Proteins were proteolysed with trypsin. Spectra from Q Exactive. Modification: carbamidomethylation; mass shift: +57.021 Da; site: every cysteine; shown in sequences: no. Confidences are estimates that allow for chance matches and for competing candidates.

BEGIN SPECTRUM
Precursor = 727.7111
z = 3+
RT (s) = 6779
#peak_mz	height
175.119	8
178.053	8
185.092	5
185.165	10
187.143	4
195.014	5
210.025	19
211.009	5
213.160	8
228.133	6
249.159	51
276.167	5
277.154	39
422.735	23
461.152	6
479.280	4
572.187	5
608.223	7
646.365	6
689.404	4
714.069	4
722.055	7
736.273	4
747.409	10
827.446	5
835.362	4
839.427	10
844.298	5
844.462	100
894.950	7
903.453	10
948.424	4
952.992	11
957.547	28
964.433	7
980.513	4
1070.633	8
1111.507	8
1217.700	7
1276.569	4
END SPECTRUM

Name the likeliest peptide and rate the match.
YLVQDTDEFILPTGANKTR
ID confidence: very high

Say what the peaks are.
175.119 [y1]; 185.165 [int(LV-CO)]; 213.160 [int(LV)]; 228.133 [int(VQ)]; 249.159 [a2]; 276.167 [y2]; 277.154 [b2]; 422.735 [y8^2+]; 461.152 [int(DTDE)]; 479.280 [y9^2+]; 646.365 [y6]; 747.409 [y7]; 827.446 [y8-NH3]; 839.427 [y15^2+]; 844.462 [y8]; 894.950 [y16-NH3^2+]; 903.453 [y16^2+]; 952.992 [y17^2+]; 957.547 [y9]; 964.433 [b8]; 1070.633 [y10]; 1111.507 [b9]; 1217.700 [y11]

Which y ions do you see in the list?
y1, y2, y6, y7, y8, y9, y10, y11, y15, y16 and y17.

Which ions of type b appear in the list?
b2, b8 and b9.